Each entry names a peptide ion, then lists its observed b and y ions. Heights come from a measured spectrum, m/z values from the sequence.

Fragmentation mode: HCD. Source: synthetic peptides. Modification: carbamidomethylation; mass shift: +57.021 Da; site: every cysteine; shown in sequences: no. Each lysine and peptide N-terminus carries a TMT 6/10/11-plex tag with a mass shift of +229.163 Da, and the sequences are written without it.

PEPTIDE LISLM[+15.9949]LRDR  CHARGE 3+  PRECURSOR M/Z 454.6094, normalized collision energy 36
- 175.1190 / 899 <y1>
- 223.6271 / 30 <y3²⁺>
- 280.1692 / 230 <y4²⁺>
- 290.1459 / 160 <y2>
- 343.2543 / 420 <b1>
- 446.2470 / 10 <y3>
- 453.7449 / 20 <y7²⁺>
- 456.3383 / 509 <b2>
- 510.2870 / 40 <y8²⁺>
- 543.3704 / 999 <b3>
- 559.3311 / 30 <y4>
- 594.3546 / 80 <b8²⁺>
- 656.4544 / 340 <b4>
- 803.4898 / 30 <b5>

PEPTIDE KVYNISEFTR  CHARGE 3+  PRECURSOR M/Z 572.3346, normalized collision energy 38
- 175.1190 / 739 <y1>
- 276.1666 / 60 <y2>
- 294.2177 / 410 <b1²⁺>
- 343.7519 / 430 <b2²⁺>
- 423.2350 / 420 <y3>
- 425.2836 / 360 <b3²⁺>
- 482.3050 / 989 <b4²⁺>
- 538.8470 / 460 <b5²⁺>
- 552.2776 / 90 <y4>
- 582.3631 / 529 <b6²⁺>
- 587.4281 / 110 <b1>
- 639.3097 / 390 <y5>
- 646.8843 / 999 <b7²⁺>
- 686.4965 / 20 <b2>
- 720.4186 / 280 <b8²⁺>
- 752.3937 / 130 <y6>
- 770.9424 / 230 <b9²⁺>
- 866.4366 / 210 <y7>
- 963.6028 / 50 <b4>
- 1029.5000 / 210 <y8>
- 1128.5684 / 150 <y9>
- 1163.7189 / 20 <b6>

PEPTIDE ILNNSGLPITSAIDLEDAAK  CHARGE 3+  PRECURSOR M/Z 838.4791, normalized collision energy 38
- 343.2543 / 130 <b1>
- 376.2757 / 500 <y1>
- 447.3128 / 410 <y2>
- 456.3383 / 70 <b2>
- 518.3500 / 360 <y3>
- 570.3813 / 60 <b3>
- 633.3769 / 310 <y4>
- 684.4242 / 50 <b4>
- 762.4195 / 220 <y5>
- 771.4562 / 70 <b5>
- 828.4777 / 569 <b6>
- 875.5035 / 100 <y6>
- 941.5618 / 999 <b7>
- 990.5305 / 170 <y7>
- 1103.6146 / 80 <y8>
- 1151.6986 / 60 <b9>
- 1261.6837 / 30 <y10>
- 1410.8154 / 30 <b12>

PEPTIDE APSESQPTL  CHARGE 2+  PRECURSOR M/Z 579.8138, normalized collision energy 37
- 132.1019 / 90 <y1>
- 233.1496 / 400 <y2>
- 301.2073 / 609 <b1>
- 330.2024 / 839 <y3>
- 398.2601 / 50 <b2>
- 485.2921 / 230 <b3>
- 614.3347 / 769 <b4>
- 701.3668 / 659 <b5>
- 829.4253 / 999 <b6>

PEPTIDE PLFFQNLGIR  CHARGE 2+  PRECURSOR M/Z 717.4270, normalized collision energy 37
- 175.1190 / 999 <y1>
- 288.2030 / 70 <y2>
- 327.2230 / 80 <b1>
- 345.2245 / 190 <y3>
- 440.3070 / 789 <b2>
- 458.3085 / 190 <y4>
- 572.3515 / 150 <y5>
- 587.3754 / 949 <b3>
- 700.4100 / 250 <y6>
- 734.4438 / 529 <b4>
- 847.4785 / 490 <y7>
- 862.5024 / 480 <b5>
- 976.5453 / 659 <b6>
- 994.5469 / 639 <y8>
- 1089.6294 / 210 <b7>
- 1107.6310 / 310 <y9>
- 1146.6509 / 420 <b8>

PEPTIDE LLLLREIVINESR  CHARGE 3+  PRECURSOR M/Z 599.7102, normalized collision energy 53
- 175.1190 / 699 <y1>
- 262.1510 / 949 <y2>
- 343.2543 / 859 <b1>
- 391.1936 / 60 <y3>
- 419.8074 / 190 <b5²⁺>
- 456.3383 / 999 <b2>
- 484.3287 / 280 <b6²⁺>
- 505.2365 / 120 <y4>
- 540.8707 / 130 <b7²⁺>
- 569.4224 / 609 <b3>
- 590.4050 / 70 <b8²⁺>
- 618.3206 / 150 <y5>
- 646.9470 / 10 <b9²⁺>
- 682.5065 / 130 <b4>
- 717.3890 / 110 <y6>
- 830.4730 / 60 <y7>
- 959.5156 / 50 <y8>
- 967.6501 / 10 <b6>
- 1080.7343 / 10 <b7>

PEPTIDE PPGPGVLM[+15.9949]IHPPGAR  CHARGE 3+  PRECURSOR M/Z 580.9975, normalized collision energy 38
- 175.1190 / 80 <y1>
- 200.6188 / 10 <y4²⁺>
- 249.1452 / 120 <y5²⁺>
- 303.1775 / 20 <y3>
- 317.6746 / 100 <y6²⁺>
- 327.2230 / 10 <b1>
- 374.2166 / 20 <y7²⁺>
- 400.2303 / 180 <y4>
- 447.7343 / 10 <y8²⁺>
- 481.2972 / 110 <b3>
- 497.2831 / 999 <y5>
- 504.2764 / 20 <y9²⁺>
- 622.8548 / 10 <b10²⁺>
- 634.3420 / 190 <y6>
- 635.3714 / 250 <b5>
- 734.4398 / 270 <b6>
- 747.4260 / 70 <y7>
- 748.4183 / 30 <b13²⁺>
- 847.5239 / 130 <b7>
- 894.4614 / 20 <y8>
- 994.5593 / 80 <b8>
- 1107.6433 / 40 <b9>

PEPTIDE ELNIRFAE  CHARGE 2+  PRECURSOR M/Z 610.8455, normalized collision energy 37
- 148.0604 / 170 <y1>
- 219.0975 / 180 <y2>
- 359.2128 / 480 <b1>
- 366.1660 / 40 <y3>
- 375.2007 / 30 <y6²⁺>
- 428.2661 / 639 <b5²⁺>
- 472.2969 / 290 <b2>
- 501.8003 / 150 <b6²⁺>
- 522.2671 / 70 <y4>
- 537.3189 / 180 <b7²⁺>
- 586.3398 / 999 <b3>
- 635.3511 / 100 <y5>
- 699.4238 / 270 <b4>
- 749.3940 / 150 <y6>
- 862.4781 / 370 <y7>

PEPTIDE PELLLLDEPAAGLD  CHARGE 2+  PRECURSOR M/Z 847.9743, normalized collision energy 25
- 247.1288 / 90 <y2>
- 304.1503 / 60 <y3>
- 375.1874 / 110 <y4>
- 456.2656 / 20 <b2>
- 543.2773 / 420 <y6>
- 569.3496 / 50 <b3>
- 672.3199 / 30 <y7>
- 682.4337 / 170 <b4>
- 795.5178 / 340 <b5>
- 908.6018 / 420 <b6>
- 1023.6288 / 210 <b7>
- 1152.6714 / 999 <b8>
- 1320.7612 / 130 <b10>
- 1391.7983 / 80 <b11>
- 1448.8198 / 80 <b12>

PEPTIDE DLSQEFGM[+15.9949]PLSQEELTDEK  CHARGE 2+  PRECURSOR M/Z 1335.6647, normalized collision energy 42
- 345.1971 / 999 <b1>
- 376.2757 / 400 <y1>
- 458.2812 / 360 <b2>
- 505.3183 / 589 <y2>
- 545.3132 / 380 <b3>
- 620.3453 / 170 <y3>
- 673.3718 / 340 <b4>
- 721.3929 / 140 <y4>
- 802.4144 / 440 <b5>
- 834.4770 / 100 <y5>
- 949.4828 / 130 <b6>
- 963.5196 / 60 <y6>
- 1006.5043 / 230 <b7>
- 1063.5117 / 10 <y16²⁺>
- 1092.5623 / 30 <y7>
- 1153.5397 / 10 <b8>
- 1220.6207 / 20 <y8>
- 1307.6528 / 20 <y9>
- 1517.7897 / 10 <y11>

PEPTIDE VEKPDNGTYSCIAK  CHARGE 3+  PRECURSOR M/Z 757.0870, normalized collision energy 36
- 329.2386 / 150 <b1>
- 376.2757 / 465 <y1>
- 408.2732 / 178 <b3²⁺>
- 447.3128 / 493 <y2>
- 456.7996 / 27 <b4²⁺>
- 458.2812 / 192 <b2>
- 514.3130 / 999 <b5²⁺>
- 560.3969 / 192 <y3>
- 571.3345 / 123 <b6²⁺>
- 599.8452 / 110 <b7²⁺>
- 650.3691 / 260 <b8²⁺>
- 720.4276 / 192 <y4>
- 731.9008 / 123 <b9²⁺>
- 775.4167 / 137 <b10²⁺>
- 807.4596 / 315 <y5>
- 855.4321 / 137 <b11²⁺>
- 906.4899 / 82 <y12²⁺>
- 911.9741 / 55 <b12²⁺>
- 947.4927 / 55 <b13²⁺>
- 970.5229 / 178 <y6>
- 971.0112 / 82 <y13²⁺>
- 1027.6188 / 68 <b5>
- 1071.5706 / 55 <y7>
- 1128.5920 / 82 <y8>
- 1141.6617 / 27 <b6>
- 1242.6350 / 260 <y9>
- 1357.6620 / 110 <y10>
- 1454.7147 / 137 <y11>
- 1462.7942 / 14 <b9>

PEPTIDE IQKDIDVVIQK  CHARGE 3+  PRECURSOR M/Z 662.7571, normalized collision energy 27
- 472.3025 / 624 <b4²⁺>
- 504.3343 / 250 <y2>
- 528.8445 / 125 <b5²⁺>
- 586.3580 / 999 <b6²⁺>
- 617.4184 / 250 <y3>
- 635.8922 / 375 <b7²⁺>
- 685.4264 / 749 <b8²⁺>
- 716.4868 / 125 <y4>
- 741.9684 / 375 <b9²⁺>
- 815.5552 / 375 <y5>
- 1043.6663 / 125 <y7>

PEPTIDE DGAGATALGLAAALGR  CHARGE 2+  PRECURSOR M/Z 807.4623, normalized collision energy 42
- 175.1190 / 919 <y1>
- 232.1404 / 330 <y2>
- 345.1971 / 999 <b1>
- 402.2186 / 619 <b2>
- 416.2616 / 270 <y4>
- 473.2557 / 480 <b3>
- 487.2987 / 250 <y5>
- 530.2772 / 519 <b4>
- 558.3358 / 180 <y6>
- 601.3143 / 549 <b5>
- 671.4199 / 70 <y7>
- 702.3620 / 500 <b6>
- 728.4413 / 280 <y8>
- 773.3991 / 809 <b7>
- 841.5254 / 150 <y9>
- 886.4832 / 250 <b8>
- 912.5625 / 180 <y10>
- 943.5046 / 779 <b9>
- 1013.6102 / 130 <y11>
- 1056.5887 / 130 <b10>
- 1084.6473 / 70 <y12>
- 1127.6259 / 80 <b11>
- 1141.6688 / 170 <y13>
- 1198.6630 / 40 <b12>
- 1212.7059 / 70 <y14>
- 1269.7274 / 569 <y15>